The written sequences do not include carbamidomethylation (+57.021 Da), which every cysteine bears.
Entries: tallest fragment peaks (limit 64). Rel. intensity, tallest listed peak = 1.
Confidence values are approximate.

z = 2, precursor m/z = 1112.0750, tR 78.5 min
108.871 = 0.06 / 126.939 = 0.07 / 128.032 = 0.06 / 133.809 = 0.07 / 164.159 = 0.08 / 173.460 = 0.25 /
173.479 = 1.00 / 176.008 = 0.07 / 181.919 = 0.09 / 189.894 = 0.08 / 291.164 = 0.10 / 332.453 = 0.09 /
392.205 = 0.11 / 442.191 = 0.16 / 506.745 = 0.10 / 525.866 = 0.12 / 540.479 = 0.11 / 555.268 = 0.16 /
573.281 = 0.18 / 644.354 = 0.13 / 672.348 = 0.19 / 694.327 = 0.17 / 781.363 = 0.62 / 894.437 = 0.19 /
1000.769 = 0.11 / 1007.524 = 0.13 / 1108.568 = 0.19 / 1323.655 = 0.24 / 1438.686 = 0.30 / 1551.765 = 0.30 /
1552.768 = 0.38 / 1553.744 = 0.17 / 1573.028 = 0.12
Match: ATASELVIDSQTLISSSQTGSK
Est. probability: 90%
Next best: none found
Formula: C92H159N25O38
Share of listed intensity explained: 57%
Bonds covered: 11 of 21
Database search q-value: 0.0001
From protein: Uridylate-specific endoribonuclease (ROHU_011728, A0A498L5V8)
Precursor neutral mass: 2222.135 Da
Residues the ladder does not order: A1-L6, S10-Q11, S16-Q18, G20-K22
Identified fragments: {"291.164": "y_3", "392.205": "y_4", "694.327": "y_7", "781.363": "y_8", "894.437": "y_9", "1007.524": "y_10", "1108.568": "y_11", "1323.655": "y_13", "1438.686": "y_14", "1551.765": "y_15", "573.281": "b_6", "672.348": "b_7", "442.191": "b_5-H2O", "555.268": "b_6-H2O", "644.354": "a_7", "1552.768": "y_15 iso1"}

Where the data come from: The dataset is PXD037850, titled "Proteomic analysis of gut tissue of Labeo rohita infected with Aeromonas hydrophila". The sample under study is from Labeo rohita. Sample conditions: material: intestine tissue; treatment: vehicle (PBS injection); time: 48 hours post infection. Digestion was done with trypsin. Acquisition: HCD on Orbitrap Fusion.